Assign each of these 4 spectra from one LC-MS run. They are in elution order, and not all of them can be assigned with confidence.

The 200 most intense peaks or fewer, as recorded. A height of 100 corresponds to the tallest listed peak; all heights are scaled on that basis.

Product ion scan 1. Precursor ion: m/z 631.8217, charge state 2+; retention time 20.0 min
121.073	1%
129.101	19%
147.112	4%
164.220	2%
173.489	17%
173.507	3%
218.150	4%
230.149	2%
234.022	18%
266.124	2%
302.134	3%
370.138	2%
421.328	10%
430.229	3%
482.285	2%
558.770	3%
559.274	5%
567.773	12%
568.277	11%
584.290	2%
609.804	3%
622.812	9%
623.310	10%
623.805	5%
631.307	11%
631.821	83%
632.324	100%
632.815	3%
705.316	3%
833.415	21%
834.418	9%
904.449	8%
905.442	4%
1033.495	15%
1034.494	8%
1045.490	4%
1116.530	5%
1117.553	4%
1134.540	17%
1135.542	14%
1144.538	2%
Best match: KTEAPAAAGPEAK plus a sodium ion in place of a proton (+21.982 Da), site not determined (90%)
Protein match: Brain acid soluble protein 1 (Basp1, Q91XV3)
Protein's organism: Mus musculus
Labelled peaks: 147.11 y(1), 218.15 y(2), 833.42 y(9), 904.45 y(10), 1033.50 y(11), 1134.54 y(12), 567.77 y(12)^2+, 230.15 b(2), 430.23 b(4), 1045.49 b(11), 1116.53 b(12), 558.77 b(12)^2+, 129.10 y(1)-H2O, 622.81 precursor-H2O^2+, 623.31 precursor-NH3^2+, 631.82 precursor^2+, 302.13 TEA internal, 568.28 y(12)^2+ M+1, 632.32 precursor^2+ M+1, 834.42 y(9) M+1, 1034.49 y(11) M+1, 1135.54 y(12) M+1

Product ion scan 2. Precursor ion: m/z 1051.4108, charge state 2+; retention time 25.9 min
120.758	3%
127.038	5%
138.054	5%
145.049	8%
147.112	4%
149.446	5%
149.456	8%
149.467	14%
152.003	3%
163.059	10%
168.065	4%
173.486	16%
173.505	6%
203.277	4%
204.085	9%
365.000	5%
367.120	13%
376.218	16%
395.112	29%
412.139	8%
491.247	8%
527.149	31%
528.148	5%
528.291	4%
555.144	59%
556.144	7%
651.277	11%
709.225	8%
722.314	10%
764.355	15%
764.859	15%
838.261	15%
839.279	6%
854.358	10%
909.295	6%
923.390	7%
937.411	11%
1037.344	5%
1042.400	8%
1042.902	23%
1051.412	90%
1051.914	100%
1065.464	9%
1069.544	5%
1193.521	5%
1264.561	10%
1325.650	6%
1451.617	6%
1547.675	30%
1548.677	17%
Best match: C[+39.9949]GGHC[+57.0215]PGEAQQSQAC[+57.0215]DTQK (70%)
Labelled peaks: 147.11 y(1), 376.22 y(3), 491.25 y(4), 651.28 y(5), 722.31 y(6), 937.41 y(8), 1065.46 y(9), 1193.52 y(10), 1264.56 y(11), 1547.68 y(14), 854.36 y(15)^2+, 395.11 b(4), 555.14 b(5), 709.23 b(7), 838.26 b(8), 909.30 b(9), 367.12 a(4), 527.15 a(5), 1042.40 precursor-H2O^2+, 1042.90 precursor-NH3^2+, 1051.41 precursor^2+, 412.14 GGHC[+57.0215] internal, 528.15 a(5) M+1, 556.14 b(5) M+1, 1051.91 precursor^2+ M+1, 1548.68 y(14) M+1

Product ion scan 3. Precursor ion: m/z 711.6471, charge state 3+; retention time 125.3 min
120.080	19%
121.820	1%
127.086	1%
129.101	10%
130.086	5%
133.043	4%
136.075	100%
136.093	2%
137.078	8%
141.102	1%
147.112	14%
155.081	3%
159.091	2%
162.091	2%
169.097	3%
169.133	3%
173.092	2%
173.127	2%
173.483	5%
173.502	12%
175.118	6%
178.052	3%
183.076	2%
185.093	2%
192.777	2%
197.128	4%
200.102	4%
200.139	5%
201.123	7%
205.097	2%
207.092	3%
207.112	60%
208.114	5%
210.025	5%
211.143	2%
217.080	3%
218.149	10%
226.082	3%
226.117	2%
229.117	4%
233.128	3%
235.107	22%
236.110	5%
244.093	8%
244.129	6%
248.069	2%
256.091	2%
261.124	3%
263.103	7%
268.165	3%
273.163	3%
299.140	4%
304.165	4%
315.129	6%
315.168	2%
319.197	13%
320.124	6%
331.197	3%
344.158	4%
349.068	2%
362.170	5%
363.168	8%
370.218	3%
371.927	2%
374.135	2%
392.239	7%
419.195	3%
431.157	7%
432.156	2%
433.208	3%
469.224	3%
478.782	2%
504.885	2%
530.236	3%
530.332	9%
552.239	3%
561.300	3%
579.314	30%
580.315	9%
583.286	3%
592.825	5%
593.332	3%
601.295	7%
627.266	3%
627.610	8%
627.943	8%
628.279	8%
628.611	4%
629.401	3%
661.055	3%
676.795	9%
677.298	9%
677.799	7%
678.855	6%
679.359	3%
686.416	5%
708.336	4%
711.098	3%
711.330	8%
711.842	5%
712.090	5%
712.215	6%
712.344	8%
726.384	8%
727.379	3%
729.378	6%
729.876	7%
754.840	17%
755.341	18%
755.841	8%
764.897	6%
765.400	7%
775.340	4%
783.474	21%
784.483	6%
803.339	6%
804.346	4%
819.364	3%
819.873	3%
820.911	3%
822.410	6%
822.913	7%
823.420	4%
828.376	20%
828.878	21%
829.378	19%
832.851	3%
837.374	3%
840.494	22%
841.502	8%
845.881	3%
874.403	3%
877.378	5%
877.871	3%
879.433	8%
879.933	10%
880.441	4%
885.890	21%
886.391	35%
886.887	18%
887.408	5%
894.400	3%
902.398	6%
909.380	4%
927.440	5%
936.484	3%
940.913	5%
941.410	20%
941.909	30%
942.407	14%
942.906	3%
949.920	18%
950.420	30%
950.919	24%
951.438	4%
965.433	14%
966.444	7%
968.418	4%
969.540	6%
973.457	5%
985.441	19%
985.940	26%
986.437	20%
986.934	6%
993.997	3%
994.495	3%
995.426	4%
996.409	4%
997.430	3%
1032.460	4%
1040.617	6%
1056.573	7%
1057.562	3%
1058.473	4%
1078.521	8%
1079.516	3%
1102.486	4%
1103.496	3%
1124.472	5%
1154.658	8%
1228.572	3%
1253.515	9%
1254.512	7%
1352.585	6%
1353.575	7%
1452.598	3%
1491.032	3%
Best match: YAQDFGVVEESC[+57.0215]FPYTAK and a sodium ion in place of a proton (+21.982 Da), position not fixed by the fragments (90%)
Protein match: Dipeptidyl peptidase 1 (Ctsc, P97821)
Protein's organism: Mus musculus
Labelled peaks: 147.11 y(1), 218.15 y(2), 319.20 y(3), 579.31 y(5), 726.38 y(6), 973.46 y(8), 1124.47 y(9), 1253.52 y(10), 627.27 y(10)^2+, 1352.59 y(11), 676.80 y(11)^2+, 754.84 y(13)^2+, 828.38 y(14)^2+, 885.89 y(15)^2+, 949.92 y(16)^2+, 985.44 y(17)^2+, 235.11 b(2), 363.17 b(3), 129.10 y(1)-H2O, 130.09 y(1)-NH3, 200.14 y(2)-H2O, 201.12 y(2)-NH3, 561.30 y(5)-H2O, 819.36 y(14)-H2O^2+, 877.38 y(15)-NH3^2+, 940.91 y(16)-H2O^2+, 941.41 y(16)-NH3^2+, 207.11 a(2), 155.08 TA-H2O internal, 173.09 TA internal, 200.10 AQ internal, 205.10 FG internal, 229.12 VE internal, 233.13 PY-CO internal, 244.09 QD internal, 248.07 SC[+57.0215] internal, 261.12 PY internal, 263.10 DF internal, 304.17 FGV internal, 315.13 AQD internal, 320.12 DFG internal, 344.16 PYT-H2O internal, 362.17 PYT internal, 419.20 DFGV internal, 433.21 PYTA internal, 120.08 immonium F, 133.04 immonium C(cam), 136.08 immonium Y, 137.08 immonium Y M+1, 208.11 a(2) M+1, 236.11 b(2) M+1, 580.32 y(5) M+1, 677.30 y(11)^2+ M+1, 677.80 y(11)^2+ M+2, 755.34 y(13)^2+ M+1, 755.84 y(13)^2+ M+2, 819.87 y(14)-H2O^2+ M+1, 828.88 y(14)^2+ M+1, 829.38 y(14)^2+ M+2, 886.39 y(15)^2+ M+1, 886.89 y(15)^2+ M+2, 941.91 y(16)-NH3^2+ M+1, 942.41 y(16)-NH3^2+ M+2, 942.91 y(16)-NH3^2+ M+3, 950.42 y(16)^2+ M+1, 950.92 y(16)^2+ M+2, 985.94 y(17)^2+ M+1, 986.44 y(17)^2+ M+2, 986.93 y(17)^2+ M+3, 1254.51 y(10) M+1

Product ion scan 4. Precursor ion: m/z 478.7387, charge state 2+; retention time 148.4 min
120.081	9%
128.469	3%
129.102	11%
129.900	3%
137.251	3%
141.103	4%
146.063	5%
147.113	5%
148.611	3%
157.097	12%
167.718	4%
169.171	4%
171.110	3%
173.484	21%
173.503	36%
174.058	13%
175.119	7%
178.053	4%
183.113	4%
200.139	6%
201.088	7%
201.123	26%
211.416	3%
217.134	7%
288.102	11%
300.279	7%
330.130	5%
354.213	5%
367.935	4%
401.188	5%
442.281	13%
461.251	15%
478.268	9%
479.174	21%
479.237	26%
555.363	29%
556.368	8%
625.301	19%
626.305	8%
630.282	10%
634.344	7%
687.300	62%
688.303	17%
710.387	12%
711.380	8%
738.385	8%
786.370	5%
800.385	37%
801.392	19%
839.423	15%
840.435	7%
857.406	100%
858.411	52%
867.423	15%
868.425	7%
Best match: VGLGFELEA with a sodium ion in place of a proton (+21.982 Da); the site is not settled (90%)
Protein match: Non-selective voltage-gated ion channel VDAC3 (Vdac3, Q60931)
Protein's organism: Mus musculus
Labelled peaks: 630.28 y(5), 687.30 y(6), 800.39 y(7), 857.41 y(8), 157.10 b(2), 625.30 b(6), 738.39 b(7), 867.42 b(8), 201.09 y(2)-H2O, 129.10 a(2), 710.39 a(7), 120.08 immonium F, 626.31 b(6) M+1, 688.30 y(6) M+1, 801.39 y(7) M+1, 858.41 y(8) M+1, 868.43 b(8) M+1

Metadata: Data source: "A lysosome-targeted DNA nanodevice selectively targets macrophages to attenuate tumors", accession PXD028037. Sample origin: Mus musculus. The study asks why tumor-associated macrophages cross-present antigens poorly, linking this to hyperactive lysosomal cysteine protease activity, and tests a lysosome-targeted DNA nanodevice (E64-DNA) that inhibits these proteases in mouse tumor models. Proteomics compared whole-cell lysates of M1 and M2 bone marrow-derived macrophages and sorted M1-like and M2-like tumor-associated macrophages. Enzyme used for proteolysis: trypsin. Fragment spectra were generated by HCD and measured on Orbitrap Fusion Lumos.